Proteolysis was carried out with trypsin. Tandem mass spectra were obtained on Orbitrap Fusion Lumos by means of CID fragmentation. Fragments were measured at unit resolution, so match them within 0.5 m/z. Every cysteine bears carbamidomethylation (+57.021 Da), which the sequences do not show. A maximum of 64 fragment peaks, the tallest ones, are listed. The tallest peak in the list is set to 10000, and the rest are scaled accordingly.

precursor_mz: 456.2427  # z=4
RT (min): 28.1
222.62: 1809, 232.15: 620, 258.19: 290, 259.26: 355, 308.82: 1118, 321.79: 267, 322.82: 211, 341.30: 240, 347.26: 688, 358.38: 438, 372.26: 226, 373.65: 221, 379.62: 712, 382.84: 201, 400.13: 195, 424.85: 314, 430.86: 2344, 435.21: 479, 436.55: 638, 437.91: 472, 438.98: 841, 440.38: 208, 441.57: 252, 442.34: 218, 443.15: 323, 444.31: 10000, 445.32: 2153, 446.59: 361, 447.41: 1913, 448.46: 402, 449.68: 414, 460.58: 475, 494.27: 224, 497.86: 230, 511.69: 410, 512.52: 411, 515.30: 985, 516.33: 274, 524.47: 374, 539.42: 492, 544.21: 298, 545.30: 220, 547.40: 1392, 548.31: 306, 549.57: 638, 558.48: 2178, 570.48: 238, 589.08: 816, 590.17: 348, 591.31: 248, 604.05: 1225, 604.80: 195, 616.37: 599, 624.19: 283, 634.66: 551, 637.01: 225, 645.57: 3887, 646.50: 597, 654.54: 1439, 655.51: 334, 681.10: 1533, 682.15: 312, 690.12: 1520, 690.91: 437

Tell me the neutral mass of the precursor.
Result 1820.942 Da; calc: (m/z − 1.00728) × 4.

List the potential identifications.
EGHDKVGATVVLTAPDGR (secure, 99%)

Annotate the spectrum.
y2 +GR 232.15
y3 +D 347.26
y4 +P 444.31
y4 2+ 222.62
y5 +A 515.30
y6 +T 616.37
y6 2+ 308.82
b11 2+ 547.40
b12 2+ +L 604.05
b13 2+ +T 654.54
b14 2+ +A 690.12
b13-H2O 2+ 645.57
b14-H2O 2+ 681.10
y4 13C 445.32
y5 13C 516.33

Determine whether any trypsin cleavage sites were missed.
The peptide has 1, after K5.

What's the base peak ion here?
m/z 444.31 = y4; the last 4 residues (PDGR), charge 1+.